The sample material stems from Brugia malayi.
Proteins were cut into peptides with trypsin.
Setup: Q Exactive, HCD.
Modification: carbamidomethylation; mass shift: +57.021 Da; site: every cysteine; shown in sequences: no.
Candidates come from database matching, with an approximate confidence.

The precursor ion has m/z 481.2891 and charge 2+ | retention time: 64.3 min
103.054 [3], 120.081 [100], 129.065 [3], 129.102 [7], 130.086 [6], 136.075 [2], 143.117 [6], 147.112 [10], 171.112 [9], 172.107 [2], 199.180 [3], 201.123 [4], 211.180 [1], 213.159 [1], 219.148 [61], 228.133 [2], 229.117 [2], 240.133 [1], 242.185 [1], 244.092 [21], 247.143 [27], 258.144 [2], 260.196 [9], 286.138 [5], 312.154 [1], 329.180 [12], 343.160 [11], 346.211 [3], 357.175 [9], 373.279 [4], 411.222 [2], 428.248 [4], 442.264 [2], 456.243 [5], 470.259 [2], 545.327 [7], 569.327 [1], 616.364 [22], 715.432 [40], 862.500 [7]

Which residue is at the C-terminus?
The residue is lysine (K).

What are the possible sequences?
VFVAGDIIK
Chance of being right: 99%

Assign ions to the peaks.
120.081 is immonium F; 129.065 is internal AG; 129.102 is y1-H2O; 130.086 is y1-NH3; 143.117 is internal VA-CO; 147.112 is y1; 171.112 is internal VA; 201.123 is internal DI-CO; 219.148 is a2; 228.133 is internal VAG; 229.117 is internal DI; 242.185 is y2-H2O; 244.092 is internal AGD; 247.143 is b2; 260.196 is y2; 286.138 is internal GDI; 343.160 is internal VAGD; 346.211 is b3; 357.175 is internal AGDI; 373.279 is y3; 545.327 is y5; 616.364 is y6; 715.432 is y7; 862.500 is y8

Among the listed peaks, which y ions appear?
y1, y2, y3, y5, y6, y7 and y8.